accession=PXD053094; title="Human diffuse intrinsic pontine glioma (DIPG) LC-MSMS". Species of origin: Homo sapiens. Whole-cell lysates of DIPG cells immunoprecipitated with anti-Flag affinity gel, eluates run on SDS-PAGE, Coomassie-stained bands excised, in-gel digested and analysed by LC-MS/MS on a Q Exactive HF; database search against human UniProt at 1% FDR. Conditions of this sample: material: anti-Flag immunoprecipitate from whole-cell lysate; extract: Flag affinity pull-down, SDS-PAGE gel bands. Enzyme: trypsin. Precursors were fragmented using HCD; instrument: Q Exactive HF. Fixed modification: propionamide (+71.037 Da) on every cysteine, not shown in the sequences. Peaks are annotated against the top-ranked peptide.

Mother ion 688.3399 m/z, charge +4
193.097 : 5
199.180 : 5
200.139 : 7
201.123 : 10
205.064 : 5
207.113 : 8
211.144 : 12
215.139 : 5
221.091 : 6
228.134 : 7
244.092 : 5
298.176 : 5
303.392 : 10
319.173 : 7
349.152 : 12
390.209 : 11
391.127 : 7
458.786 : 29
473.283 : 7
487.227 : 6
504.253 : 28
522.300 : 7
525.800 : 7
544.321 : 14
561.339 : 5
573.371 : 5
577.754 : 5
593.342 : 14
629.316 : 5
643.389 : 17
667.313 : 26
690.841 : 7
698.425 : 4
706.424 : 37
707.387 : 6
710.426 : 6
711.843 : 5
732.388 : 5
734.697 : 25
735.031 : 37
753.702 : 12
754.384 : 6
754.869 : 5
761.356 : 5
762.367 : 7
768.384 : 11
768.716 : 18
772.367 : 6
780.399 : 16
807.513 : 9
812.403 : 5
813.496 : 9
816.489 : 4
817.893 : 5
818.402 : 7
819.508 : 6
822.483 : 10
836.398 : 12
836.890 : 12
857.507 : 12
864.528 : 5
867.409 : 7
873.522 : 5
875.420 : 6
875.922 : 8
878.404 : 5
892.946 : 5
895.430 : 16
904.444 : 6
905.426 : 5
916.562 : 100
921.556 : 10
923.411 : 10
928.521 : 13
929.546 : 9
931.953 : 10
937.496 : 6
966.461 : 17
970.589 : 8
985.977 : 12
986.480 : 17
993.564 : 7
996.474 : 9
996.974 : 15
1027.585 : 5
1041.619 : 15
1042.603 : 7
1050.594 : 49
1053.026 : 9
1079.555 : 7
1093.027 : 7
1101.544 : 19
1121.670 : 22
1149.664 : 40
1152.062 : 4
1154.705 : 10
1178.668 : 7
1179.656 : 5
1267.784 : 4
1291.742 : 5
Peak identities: no ion series assigned
Best match: no peptide assigned
Measured neutral mass: 2749.330 Da